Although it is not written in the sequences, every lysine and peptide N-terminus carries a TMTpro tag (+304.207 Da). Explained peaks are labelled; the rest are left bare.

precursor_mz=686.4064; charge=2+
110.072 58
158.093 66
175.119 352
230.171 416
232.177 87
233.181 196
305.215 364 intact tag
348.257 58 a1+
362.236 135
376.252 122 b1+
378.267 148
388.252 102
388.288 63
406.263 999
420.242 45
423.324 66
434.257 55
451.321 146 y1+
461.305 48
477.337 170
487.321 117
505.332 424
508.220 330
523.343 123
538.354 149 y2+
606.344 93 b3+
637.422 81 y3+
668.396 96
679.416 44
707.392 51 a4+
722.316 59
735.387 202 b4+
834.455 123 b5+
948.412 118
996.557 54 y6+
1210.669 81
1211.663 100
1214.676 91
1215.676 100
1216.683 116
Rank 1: ATEEVSK
Estimated probability: 0.99
Modifications: only the fixed ones | Elemental formula: C47[13C]14H104N10[15N]4O20 | Mass error: +5.8 ppm | Bond coverage: 5 of 6 | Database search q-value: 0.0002 | Protein: Calcium-binding protein 39 (Cab39, Q06138) | Protein positions: 39-45 | Order not fixed by the main ion series: T2-E3

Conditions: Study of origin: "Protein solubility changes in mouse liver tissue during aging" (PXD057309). The origin of the sample is Mus musculus. Sample details: run type: fraction series; material: liver; fraction: 22. Cleavage enzyme: trypsin. Instrument = Orbitrap Exploris 480; fragmentation = HCD.